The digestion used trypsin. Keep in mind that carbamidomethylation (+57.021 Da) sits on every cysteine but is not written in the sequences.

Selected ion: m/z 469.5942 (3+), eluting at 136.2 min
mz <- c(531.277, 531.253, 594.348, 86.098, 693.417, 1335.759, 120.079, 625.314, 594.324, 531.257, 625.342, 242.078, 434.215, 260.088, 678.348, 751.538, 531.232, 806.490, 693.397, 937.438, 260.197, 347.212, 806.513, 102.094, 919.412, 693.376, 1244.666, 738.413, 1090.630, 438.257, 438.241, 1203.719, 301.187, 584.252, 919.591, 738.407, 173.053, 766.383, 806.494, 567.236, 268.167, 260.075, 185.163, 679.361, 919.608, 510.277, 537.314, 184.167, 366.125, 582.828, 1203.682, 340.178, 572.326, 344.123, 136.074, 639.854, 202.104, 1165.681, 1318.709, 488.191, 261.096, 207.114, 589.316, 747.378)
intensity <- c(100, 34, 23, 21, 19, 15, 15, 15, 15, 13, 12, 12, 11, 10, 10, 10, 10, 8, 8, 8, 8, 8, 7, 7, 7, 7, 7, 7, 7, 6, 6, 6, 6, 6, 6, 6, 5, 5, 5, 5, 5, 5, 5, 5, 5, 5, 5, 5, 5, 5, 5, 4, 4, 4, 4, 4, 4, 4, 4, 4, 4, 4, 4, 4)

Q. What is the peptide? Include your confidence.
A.
  AGNNMLLVGVHGPK - very strong, 99%

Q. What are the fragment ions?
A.
immonium L/I 86.098
y13 1335.759
y6 594.324
y8 806.490
y7 693.397
y7++ 347.212
y4 438.241
y3 301.187
b6-NH3 584.252
y9 919.591
y5 537.314
y11++ 582.828
y12++ 639.854
y13-NH3 1318.709
b5 488.191

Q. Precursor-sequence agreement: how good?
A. Compared with the calculated m/z (469.5906), the error amounts to +7.6 ppm.

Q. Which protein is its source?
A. Filamin-A isoform X1 (LOC108699999, A0A8J1LP05), residues 2582 to 2595 (other genes whose proteins hold it: 2).

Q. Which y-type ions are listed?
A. y3, y4, y5, y6, y7, y8, y9, y11, y12 and y13.

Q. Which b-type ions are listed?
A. b5.